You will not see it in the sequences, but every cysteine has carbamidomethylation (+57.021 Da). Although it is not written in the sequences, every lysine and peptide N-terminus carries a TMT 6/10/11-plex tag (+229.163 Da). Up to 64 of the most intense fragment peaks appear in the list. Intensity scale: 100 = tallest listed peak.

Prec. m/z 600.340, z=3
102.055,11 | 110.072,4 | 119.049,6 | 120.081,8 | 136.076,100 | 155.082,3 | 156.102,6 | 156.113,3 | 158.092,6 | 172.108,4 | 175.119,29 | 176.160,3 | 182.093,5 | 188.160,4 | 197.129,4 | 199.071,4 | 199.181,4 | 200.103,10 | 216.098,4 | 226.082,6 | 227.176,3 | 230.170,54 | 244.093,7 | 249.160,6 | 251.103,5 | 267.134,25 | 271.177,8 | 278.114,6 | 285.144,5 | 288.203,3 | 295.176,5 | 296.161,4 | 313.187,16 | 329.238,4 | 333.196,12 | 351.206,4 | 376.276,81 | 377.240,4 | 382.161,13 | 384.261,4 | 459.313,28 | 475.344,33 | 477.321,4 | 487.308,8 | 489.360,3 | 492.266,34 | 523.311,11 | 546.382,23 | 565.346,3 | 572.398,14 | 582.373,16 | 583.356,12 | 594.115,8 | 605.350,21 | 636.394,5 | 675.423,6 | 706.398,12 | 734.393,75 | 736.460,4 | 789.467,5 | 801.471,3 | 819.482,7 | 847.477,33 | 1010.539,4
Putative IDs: {"FDLELYNEAVK": "99%"}
Mods: only the fixed ones; Chemical formula: C78[13C]8H133N15[15N]2O24; Intensity explained: 62%; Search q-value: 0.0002; From protein: Replication protein A 14 kDa subunit (Rpa3, Q9CQ71); Measured neutral mass: 1797.998 Da; Order taken from the database: none
Peak labels:
m/z 376.276: y1
m/z 475.344: y2
m/z 546.382: y3
m/z 675.423: y4
m/z 789.467: y5
m/z 377.240: b1
m/z 492.266: b2
m/z 605.350: b3
m/z 734.393: b4
m/z 847.477: b5
m/z 1010.539: b6
m/z 706.398: a4
m/z 819.482: a5
m/z 216.098: internal NE-28
m/z 226.082: internal NE-18
m/z 244.093: internal NE
m/z 278.114: internal YN
m/z 102.055: imm E
m/z 120.081: imm F
m/z 136.076: imm Y
m/z 230.170: whole tag

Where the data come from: Sample source (organism): Mus musculus. Digested with trypsin. Instrument of acquisition: Q Exactive HF.